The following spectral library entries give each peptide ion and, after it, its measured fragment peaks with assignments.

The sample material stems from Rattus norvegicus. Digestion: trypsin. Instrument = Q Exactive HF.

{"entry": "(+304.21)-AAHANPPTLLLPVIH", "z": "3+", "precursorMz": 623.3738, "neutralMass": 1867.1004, "ms2": [[110.071, 100, "H immonium"], [120.081, 32], [156.077, 38, "y1"], [175.119, 17], [197.128, 5], [230.170, 21], [233.180, 9], [269.161, 10, "y2"], [305.214, 18, "whole tag"], [323.225, 18], [376.252, 7, "b1"], [388.288, 7], [390.304, 5], [409.245, 5, "internal PPTL"], [418.204, 8], [418.298, 21], [447.289, 25, "b2"], [451.320, 66], [465.282, 14, "y4"], [490.294, 12], [517.367, 21], [522.327, 8, "internal PPTLL"], [522.356, 7], [548.286, 6], [556.353, 9, "a3"], [579.379, 8], [584.348, 32, "b3"], [604.269, 14], [605.393, 9], [635.412, 10, "internal PPTLLL"], [637.363, 24], [655.385, 15, "b4"], [664.436, 21], [724.406, 5], [741.328, 32], [741.434, 6, "a5"], [748.403, 5], [768.403, 10], [769.428, 36, "b5"], [770.416, 6], [831.534, 5], [855.410, 8], [866.480, 7, "b6"], [900.447, 5], [901.443, 10], [968.498, 5], [1013.530, 8], [1046.566, 7, "b8-H2O"], [1064.581, 5, "b8"], [1085.577, 6], [1089.591, 9], [1099.537, 5], [1099.689, 8, "y10"], [1159.653, 7, "b9-H2O"], [1177.667, 10, "b9"], [1246.719, 8], [1290.749, 10, "b10"], [1546.789, 10], [1551.811, 6], [1556.825, 15], [1706.923, 21], [1711.938, 37], [1869.063, 10], [2156.099, 5]]}
ID confidence: 99%

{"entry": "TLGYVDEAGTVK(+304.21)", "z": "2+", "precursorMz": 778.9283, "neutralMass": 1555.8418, "ms2": [[110.071, 8], [136.076, 32, "Y immonium"], [138.055, 4], [175.119, 4], [187.144, 45, "a2"], [193.097, 19, "internal GY-CO"], [215.103, 5, "internal VD"], [215.139, 34, "b2"], [221.092, 16, "internal GY"], [230.170, 14], [232.177, 3], [233.180, 4], [235.144, 6, "internal YV-CO"], [245.077, 8, "internal DE"], [254.150, 5, "b3-H2O"], [263.139, 3, "internal YV"], [272.160, 49, "b3"], [305.214, 9, "whole tag"], [316.114, 5, "internal DEA"], [320.160, 6, "internal GYV"], [322.137, 3], [323.225, 8], [334.176, 6, "internal LGY"], [344.145, 4, "internal VDE"], [378.166, 4, "internal YVD"], [388.288, 6], [389.218, 3], [390.201, 4], [403.197, 5], [407.229, 30, "a4"], [417.213, 5, "b4-H2O"], [421.206, 3], [435.187, 6, "internal GYVD"], [435.224, 14, "b4"], [450.317, 3], [451.320, 88, "y1"], [506.298, 4, "a5"], [516.282, 5, "b5-H2O"], [534.292, 3, "b5"], [550.388, 45, "y2"], [555.241, 3], [564.231, 3], [631.310, 3, "b6-H2O"], [651.436, 28, "y3"], [690.447, 12, "y4-H2O"], [708.457, 100, "y4"], [727.373, 3], [761.485, 8, "y5-H2O"], [815.421, 4], [833.432, 5], [864.426, 4], [890.526, 12, "y6-H2O"], [903.452, 5], [908.537, 26, "y6"], [1005.554, 11, "y7-H2O"], [1023.564, 69, "y7"], [1047.562, 3], [1104.624, 4, "y8-H2O"], [1119.527, 3], [1122.633, 27, "y8"], [1287.619, 5], [1342.717, 7, "y10"], [1396.748, 7], [1399.755, 10]]}
ID confidence: 99%

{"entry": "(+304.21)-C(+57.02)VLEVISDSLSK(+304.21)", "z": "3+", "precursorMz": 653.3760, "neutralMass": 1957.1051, "ms2": [[110.071, 4], [120.081, 8], [136.076, 2], [159.092, 2], [173.128, 3, "internal IS-CO"], [175.119, 2], [183.113, 2, "internal IS-H2O"], [185.165, 2], [201.123, 5, "internal IS"], [203.066, 3, "internal SD"], [211.181, 12], [226.119, 1], [229.118, 1, "internal EV"], [230.170, 4], [233.180, 2], [239.176, 5], [243.134, 4, "internal LE"], [272.088, 4, "internal SDS-H2O"], [290.098, 3, "internal SDS"], [298.140, 2], [305.215, 6, "whole tag"], [323.225, 2], [385.172, 2], [388.289, 5], [418.298, 2], [451.320, 25, "y1"], [465.245, 7, "b1"], [489.333, 3], [536.318, 3, "a2"], [537.350, 3], [538.352, 54, "y2"], [564.314, 25, "b2"], [605.358, 2], [651.437, 10, "y3"], [659.443, 2], [674.415, 3], [677.398, 31, "b3"], [718.442, 4], [720.456, 2, "y4-H2O"], [738.469, 10, "y4"], [778.445, 3, "a4"], [793.421, 3], [805.437, 5], [806.440, 100, "b4"], [835.483, 2, "y5-H2O"], [853.495, 6, "y5"], [877.514, 3, "a5"], [904.506, 3], [905.508, 64, "b5"], [922.517, 4, "y6-H2O"], [940.528, 12, "y6"], [1003.557, 12], [1018.593, 11, "b6"], [1053.613, 2, "y7"], [1105.625, 4, "b7"], [1220.653, 1, "b8"], [1289.675, 5, "b9-H2O"], [1336.755, 2], [1346.793, 3], [1417.829, 5], [1492.880, 2], [1606.897, 2], [1719.989, 3], [1888.068, 4]]}
ID confidence: 99%